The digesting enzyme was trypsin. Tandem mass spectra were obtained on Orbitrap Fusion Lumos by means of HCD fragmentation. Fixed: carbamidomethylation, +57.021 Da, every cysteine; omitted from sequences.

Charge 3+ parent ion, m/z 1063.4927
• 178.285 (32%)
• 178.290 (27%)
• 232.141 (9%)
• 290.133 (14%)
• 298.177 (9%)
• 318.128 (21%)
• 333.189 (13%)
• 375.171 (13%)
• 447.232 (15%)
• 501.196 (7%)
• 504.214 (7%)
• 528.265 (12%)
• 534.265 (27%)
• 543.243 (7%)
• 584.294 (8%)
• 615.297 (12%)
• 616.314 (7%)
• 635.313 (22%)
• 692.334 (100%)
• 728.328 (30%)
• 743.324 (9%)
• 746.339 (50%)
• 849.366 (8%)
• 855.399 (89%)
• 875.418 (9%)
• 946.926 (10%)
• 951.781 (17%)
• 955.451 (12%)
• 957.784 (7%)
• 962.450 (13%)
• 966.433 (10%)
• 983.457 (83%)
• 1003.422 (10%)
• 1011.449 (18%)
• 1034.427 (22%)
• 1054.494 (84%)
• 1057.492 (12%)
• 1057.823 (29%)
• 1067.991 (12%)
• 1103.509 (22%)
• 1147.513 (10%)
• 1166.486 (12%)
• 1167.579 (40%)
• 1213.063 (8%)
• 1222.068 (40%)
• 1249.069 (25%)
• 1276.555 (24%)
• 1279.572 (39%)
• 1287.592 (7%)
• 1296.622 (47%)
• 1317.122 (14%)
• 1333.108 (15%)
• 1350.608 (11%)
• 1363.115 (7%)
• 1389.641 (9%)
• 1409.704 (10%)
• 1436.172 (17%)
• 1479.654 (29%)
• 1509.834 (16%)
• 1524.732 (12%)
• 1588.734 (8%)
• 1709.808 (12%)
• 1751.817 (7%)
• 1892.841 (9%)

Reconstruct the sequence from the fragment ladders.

Precursor m/z 1063.4927, charge 3+, neutral mass 3187.456 Da.

In the y series, reading runs from the C-terminus and begins at water plus a proton (19.018):
y2 232.141: +213.123 = a gap that could be G + R, or N + V
y3 333.189: +101.048 = T
y4 447.232: +114.043 = N
y5 534.265: +87.033 = S
y6 635.313: +101.048 = T
y7 692.334: +57.021 = G
y8 855.399: +163.065 = Y
y9 983.457: +128.058 = Q
y10 1054.494: +71.037 = A
y11 1167.579: +113.085 = L/I
y12 1296.622: +129.043 = E
y13 1409.704: +113.082 = L/I
y14 1524.732: +115.028 = D
y16 1709.808: +185.076 = a gap that could be A + N, or G + Q
Intact peptide (MH+) less the final y ion: 1478.66 = residues not identified by this step

Starting from a proton (1.007), the b series reads from the N-terminus:
b2 318.128: +317.121 = a gap that could be M + W
b4 528.265: +210.137 = a gap that could be L/I + P
b5 615.297: +87.032 = S
b6 746.339: +131.042 = M
b8 1003.422: +257.083 = a gap that could be C(+57.02) + P, or E + Q
b9 1166.486: +163.064 = Y
b10 1279.572: +113.086 = L/I
b11 1350.608: +71.036 = A
b12 1479.654: +129.046 = E
b? 1892.841: +413.187 = residues not identified by this step

The steps fix [317.121 Da][210.137 Da]SM[257.083 Da]YLAE[185.076 Da]DLELAQYGTSNT[213.123 Da], where a mass stands for residues that they leave open. L = Leu or Ile.

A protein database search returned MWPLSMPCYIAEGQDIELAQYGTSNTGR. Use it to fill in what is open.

317.121 = MW (calculated 317.120)
210.137 = PL (calculated 210.137)
257.083 = PC[Carbamidomethyl] (calculated 257.083)
185.076 = GQ (calculated 185.080)
213.123 = GR (calculated 213.123)
Peptide mass: 3187.441 Da (calculated).

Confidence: very strong
Annotation:
232.141: y2
290.133: a2
298.177: PLS internal
318.128: b2
333.189: y3
447.232: y4
528.265: b4
534.265: y5
584.294: y11^2
615.297: b5
635.313: y6
692.334: y7
728.328: b6-18
746.339: b6
855.399: y8
955.451: y18^2
957.784: y26^3
966.433: y9-17
983.457: y9
1003.422: b8
1054.494: y10
1057.492: precursor-18^3
1057.823: precursor-17^3
1166.486: b9
1167.579: y11
1213.063: y22-18^2
1222.068: y22^2
1279.572: b10
1287.592: y23^2
1296.622: y12
1350.608: b11
1409.704: y13
1436.172: y26^2
1479.654: b12
1524.732: y14
1709.808: y16
1892.841: b16